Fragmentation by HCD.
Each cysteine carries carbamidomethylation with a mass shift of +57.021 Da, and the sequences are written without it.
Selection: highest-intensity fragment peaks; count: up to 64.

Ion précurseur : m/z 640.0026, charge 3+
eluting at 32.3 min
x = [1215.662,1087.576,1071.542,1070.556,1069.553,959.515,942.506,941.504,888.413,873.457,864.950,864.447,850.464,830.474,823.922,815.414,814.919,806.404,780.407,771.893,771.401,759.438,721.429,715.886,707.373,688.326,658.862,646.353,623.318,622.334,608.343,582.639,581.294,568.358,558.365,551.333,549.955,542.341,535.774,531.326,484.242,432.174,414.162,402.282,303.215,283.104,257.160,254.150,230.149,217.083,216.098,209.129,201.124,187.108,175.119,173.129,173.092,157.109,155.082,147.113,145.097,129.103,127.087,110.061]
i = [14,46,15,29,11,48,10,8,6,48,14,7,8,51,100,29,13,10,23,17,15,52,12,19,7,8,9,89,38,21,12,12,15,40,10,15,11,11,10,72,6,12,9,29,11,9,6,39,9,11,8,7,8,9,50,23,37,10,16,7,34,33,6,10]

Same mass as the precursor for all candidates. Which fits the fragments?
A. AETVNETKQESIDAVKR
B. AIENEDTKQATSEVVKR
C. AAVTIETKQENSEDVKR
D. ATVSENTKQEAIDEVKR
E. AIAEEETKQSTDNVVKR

D fits best. Series b and y, matched ions: 3 for A, 3 for B, 4 for C, 17 for D and 3 for E.

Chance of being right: 99%
Assignments: y14^2 (823.922); y5 (646.353); y4 (531.326); y6 (759.438); y7 (830.474); y1 (175.119); y15^2 (873.457); y8 (959.515); y9 (1087.576); b3-18 (254.150); b2 (173.092); a2 (145.097); y3 (402.282); y14-17^2 (815.414); y9-17 (1070.556); int. TV-28 (173.129); y13^2 (780.407); y12^2 (715.886); y13-17^2 (771.893); b2-18 (155.082); y13-18^2 (771.401); y10 (1215.662); y15-17^2 (864.950); y14-18^2 (814.919); y15^3 (582.639); y10^2 (608.343); int. SENT (432.174); int. SE (217.083); y2 (303.215); y1-18 (157.109); y9-17^2 (535.774); int. VS (187.108); int. TK (230.149); y11^2 (658.862); y8-18 (941.504); int. NT (216.098); int. TV (201.124); y15-18^2 (864.447); y12-17^2 (707.373); y4-18^2 (257.160)